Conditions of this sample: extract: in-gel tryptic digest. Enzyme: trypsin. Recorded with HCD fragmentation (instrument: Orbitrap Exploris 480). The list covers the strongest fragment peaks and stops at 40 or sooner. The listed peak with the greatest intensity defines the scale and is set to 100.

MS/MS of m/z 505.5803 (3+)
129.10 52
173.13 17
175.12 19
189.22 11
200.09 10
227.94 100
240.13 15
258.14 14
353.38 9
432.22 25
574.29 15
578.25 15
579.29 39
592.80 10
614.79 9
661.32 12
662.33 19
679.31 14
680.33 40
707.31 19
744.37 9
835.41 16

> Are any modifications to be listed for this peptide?
Nope.

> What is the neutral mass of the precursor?
1513.719 Da, the result of (m/z minus 1.00728) times 3.

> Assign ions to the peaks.
y1+ 175.12, y3+ 432.22, b4+ 578.25, y4+ 579.29, y5-H2O+ 662.33, y5+ 680.33, b5+ 707.31, b6+ 835.41

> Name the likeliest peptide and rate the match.
ERYEEKTFQER
Confidence: 0.99

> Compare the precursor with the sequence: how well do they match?
The deviation from the calculated m/z of 505.5793 is +1.9 ppm.

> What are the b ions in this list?
b4, b5 and b6.